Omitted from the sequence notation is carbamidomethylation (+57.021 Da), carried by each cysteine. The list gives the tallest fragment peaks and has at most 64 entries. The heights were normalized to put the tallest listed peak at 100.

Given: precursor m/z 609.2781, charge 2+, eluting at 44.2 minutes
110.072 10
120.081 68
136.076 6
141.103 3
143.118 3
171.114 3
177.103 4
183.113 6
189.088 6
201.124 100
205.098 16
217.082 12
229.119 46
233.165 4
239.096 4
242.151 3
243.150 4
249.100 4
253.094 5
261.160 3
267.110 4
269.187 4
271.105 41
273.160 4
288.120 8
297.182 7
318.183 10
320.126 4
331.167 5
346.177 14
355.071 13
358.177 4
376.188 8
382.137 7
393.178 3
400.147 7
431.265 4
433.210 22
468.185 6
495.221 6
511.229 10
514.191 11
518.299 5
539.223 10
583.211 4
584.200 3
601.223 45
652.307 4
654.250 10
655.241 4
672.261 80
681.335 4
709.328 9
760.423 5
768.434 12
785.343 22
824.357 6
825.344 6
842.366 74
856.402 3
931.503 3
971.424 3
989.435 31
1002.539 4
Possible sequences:
#1 DLFGLASNEHD, probability 0.99
Calculated monoisotopic mass: 1216.5360 Da
Explained intensity: 80%
Bond coverage: 8 of 10
Protein: DCC-interacting protein 13-beta (APPL2, Q8NEU8)
Location: 131-141
Residues the ladder does not order: D1-L2, H10-D11
Fragment annotation:
mz,ion
271.105,y2
400.147,y3
514.191,y4
601.223,y5
672.261,y6
785.343,y7
393.178,y7++
842.366,y8
989.435,y9
495.221,y9++
229.119,b2
376.188,b3
433.210,b4
253.094,y2-H2O
382.137,y3-H2O
583.211,y5-H2O
584.200,y5-NH3
654.250,y6-H2O
655.241,y6-NH3
824.357,y8-H2O
825.344,y8-NH3
971.424,y9-H2O
358.177,b3-H2O
201.124,a2
143.118,internal GL-CO
171.114,internal GL
177.103,internal FG-CO
205.098,internal FG
233.165,internal LF-CO
242.151,internal GLA
249.100,internal EH-H2O
261.160,internal LF
267.110,internal EH
318.183,internal LFG
431.265,internal LFGL
468.185,internal SNEH
110.072,immonium H
120.081,immonium F

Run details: Species sampled: Homo sapiens. Fragmented using HCD.